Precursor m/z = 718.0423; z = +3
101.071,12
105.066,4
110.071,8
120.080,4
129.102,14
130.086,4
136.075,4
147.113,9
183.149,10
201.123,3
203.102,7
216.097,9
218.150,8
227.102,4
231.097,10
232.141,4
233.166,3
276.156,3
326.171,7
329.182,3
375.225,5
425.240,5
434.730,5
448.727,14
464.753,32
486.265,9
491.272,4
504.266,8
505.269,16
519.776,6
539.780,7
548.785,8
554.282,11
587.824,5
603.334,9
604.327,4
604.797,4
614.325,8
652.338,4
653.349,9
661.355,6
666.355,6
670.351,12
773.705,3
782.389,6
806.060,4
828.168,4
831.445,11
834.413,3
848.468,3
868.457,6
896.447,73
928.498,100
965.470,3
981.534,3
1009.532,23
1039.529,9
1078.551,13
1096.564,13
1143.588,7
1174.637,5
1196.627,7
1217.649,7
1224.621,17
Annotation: y1 at 147.11, y2 at 276.16, y3 at 375.23, y4 at 504.27, y5 at 603.33, y7 at 831.45, y8 at 928.50, y8(2+) at 464.75, y10 at 1143.59, b2 at 231.10, b4 at 486.27, b6 at 670.35, b8 at 896.45, b8(2+) at 448.73, b9 at 1009.53, b9(2+) at 505.27, b10 at 1096.56, b10(2+) at 548.79, b11 at 1224.62, y1-H2O at 129.10, y1-NH3 at 130.09, y9-NH3 at 1039.53, y9-H2O(2+) at 519.78, b6-H2O at 652.34, b10-H2O at 1078.55, b10-H2O(2+) at 539.78, a2 at 203.10, a8 at 868.46, a9 at 981.53, a11 at 1196.63, int LS at 201.12, int SQ at 216.10, int PE at 227.10, int PID at 326.17, int LSQ at 329.18, int PIDV at 425.24, int PIDVE at 554.28, int PIDVEV at 653.35, imm(Q) at 101.07
ID: TEVRPSPELSQPIDVEVEK
Confidence in the match: almost certain, 99%
PTMs: none
Theoretical neutral mass: 2151.1059 Da
Mass error: -0.4 ppm
Share of listed intensity explained: 80%
Bonds covered: 13 of 18
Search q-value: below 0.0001
Protein: Sec-independent protein translocase protein TatA (tatA, B2UMD4)
Position in protein: 72-90
Taxon: Akkermansia muciniphila
Order not shown by the fragments: T1-E2, V3-R4, P5-S6, P7-E8, I13-D14

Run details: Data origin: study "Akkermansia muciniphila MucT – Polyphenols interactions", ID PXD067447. The specimen is from Akkermansia muciniphila ATCC BAA-835. The sample: strain: MucT (ATCC BAA-835); material: cells; medium: basal medium; treatment: vehicle control; time: 21 h. Protein cleavage by trypsin. Instrument = Orbitrap Exploris 480; fragmentation = HCD.